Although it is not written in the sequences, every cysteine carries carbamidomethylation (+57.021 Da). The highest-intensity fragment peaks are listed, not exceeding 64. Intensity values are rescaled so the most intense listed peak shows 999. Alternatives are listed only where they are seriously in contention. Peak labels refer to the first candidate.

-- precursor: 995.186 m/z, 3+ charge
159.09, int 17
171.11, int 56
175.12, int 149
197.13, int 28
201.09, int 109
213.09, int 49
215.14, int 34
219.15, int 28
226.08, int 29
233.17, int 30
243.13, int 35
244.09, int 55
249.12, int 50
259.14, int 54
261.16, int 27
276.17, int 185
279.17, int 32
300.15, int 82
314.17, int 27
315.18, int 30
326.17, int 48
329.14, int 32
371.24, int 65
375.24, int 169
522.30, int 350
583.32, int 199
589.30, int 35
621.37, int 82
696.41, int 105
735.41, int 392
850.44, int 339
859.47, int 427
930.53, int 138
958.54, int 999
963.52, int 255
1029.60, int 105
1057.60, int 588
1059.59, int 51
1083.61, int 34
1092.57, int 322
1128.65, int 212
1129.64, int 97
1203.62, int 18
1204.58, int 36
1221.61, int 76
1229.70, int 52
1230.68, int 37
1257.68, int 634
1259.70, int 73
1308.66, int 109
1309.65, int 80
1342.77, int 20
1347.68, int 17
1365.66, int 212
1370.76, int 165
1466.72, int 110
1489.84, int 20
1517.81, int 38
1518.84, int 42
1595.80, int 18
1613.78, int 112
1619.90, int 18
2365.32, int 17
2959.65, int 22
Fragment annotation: 175.12 is y1, 276.17 is y2, 375.24 is y3, 522.30 is y4, 621.37 is y5, 735.41 is y6, 850.44 is y7, 963.52 is y8, 1092.57 is y9, 1221.61 is y10, 1308.66 is y11, 1365.66 is y12, 1466.72 is y13, 1613.78 is y14, 215.14 is b2, 371.24 is b3, 583.32 is b5, 696.41 is b6, 859.47 is b7, 958.54 is b8, 1057.60 is b9, 1128.65 is b10, 1257.68 is b11, 1370.76 is b12, 259.14 is y2-NH3, 1204.58 is y10-NH3, 197.13 is b2-H2O, 1342.77 is a12, 171.11 is internal-VA, 201.09 is internal-AE, 213.09 is internal-PD, 233.17 is internal-LF-CO, 243.13 is internal-EL, 249.12 is internal-FT, 261.16 is internal-LF, 300.15 is internal-VAE, 314.17 is internal-AEL, 326.17 is internal-PDL, 329.14 is internal-DNV
Candidate sequences: {"TLRPDLYVVAELFTGSEELDNVFVTR": "secure"}
Modified residues: none | Elemental formula: C135H211N33O43 | Theoretical neutral mass: 2982.5339 Da | Bonds covered: 23 of 25 | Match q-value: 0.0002 | Measured neutral mass: 2982.536 Da | Order taken from the database: T1-L2, P4-D5

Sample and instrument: The study asks how the proteome of the anoxia-tolerant crucian carp responds to anoxia and reoxygenation. Brain, heart and liver from fish kept in normoxia, five days of anoxia, or five days of anoxia plus one day of reoxygenation (six fish per group) were analysed by label-free proteomics. Recorded for this sample: organism: Carassius carassius. The enzyme used for digestion was trypsin. Which instrument? Q Exactive.